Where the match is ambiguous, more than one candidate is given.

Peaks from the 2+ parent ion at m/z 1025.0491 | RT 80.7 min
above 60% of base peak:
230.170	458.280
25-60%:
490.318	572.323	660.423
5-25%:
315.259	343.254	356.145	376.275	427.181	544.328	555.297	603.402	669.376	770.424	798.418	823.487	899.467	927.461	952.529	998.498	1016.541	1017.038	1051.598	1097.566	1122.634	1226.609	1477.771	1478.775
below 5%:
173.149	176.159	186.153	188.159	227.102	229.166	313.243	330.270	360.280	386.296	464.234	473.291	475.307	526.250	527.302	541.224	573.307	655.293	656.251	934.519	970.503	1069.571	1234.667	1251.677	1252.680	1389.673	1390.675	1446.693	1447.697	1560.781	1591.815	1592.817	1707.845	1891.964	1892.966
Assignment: [+229.1629]-IDNPEEAVEYGINK[+229.1629]
P(correct): 99%
Other possibilities: n/a
Modified residues: a TMT 6/10/11-plex tag on the N-terminus and a TMT 6/10/11-plex tag on K14
Chemical formula: C85[13C]8H147N19[15N]2O30
Mass error: +0.2 ppm
Taxon: Drosophila melanogaster
Neutral mass: 2048.084 Da
Interpreted peaks: 230.170 (intact tag); 458.280 (b(2)); 572.323 (b(3)); 490.318 (y(2)); 660.423 (y(4)); 823.487 (y(5)); 927.461 (b(6)); 376.275 (y(1)); 998.498 (b(7)); 315.259 (a(1)); 343.254 (b(1)); 952.529 (y(6)); 798.418 (b(5)); 544.328 (a(3)); 1097.566 (b(8)); 1226.609 (b(9)); 1122.634 (y(8)); 1478.775 (y(11) M+1); 1051.598 (y(7)); 603.402 (y(3)); 1017.038 (p-17^2 M+1); 427.181 (internal PEEA); 899.467 (a(6)); 356.145 (internal PEE); 1477.771 (y(11)); 555.297 (b(3)-17); 770.424 (a(5)); 1016.541 (p-17^2); 669.376 (b(4)); 1447.697 (b(11) M+1); 473.291 (y(2)-17); 1252.680 (y(9) M+1); 1251.677 (y(9)); 227.102 (internal PE); 934.519 (y(6)-18); 1390.675 (b(10) M+1); 970.503 (a(7)); 1446.693 (b(11)); 1389.673 (b(10)); 655.293 (internal PEEAVE); 526.250 (internal PEEAV); 1069.571 (a(8)); 1591.815 (y(12))

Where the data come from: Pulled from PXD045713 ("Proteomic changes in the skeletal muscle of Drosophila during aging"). The sample originates from Drosophila melanogaster. The sample: run type: fraction series; strain: w1118; material: thorax (skeletal muscle), male; mixed conditions: age 1 week and 8 weeks; fraction: 5. Digestion of the proteins employed trypsin. Fragmentation: HCD; instrument: Orbitrap Fusion.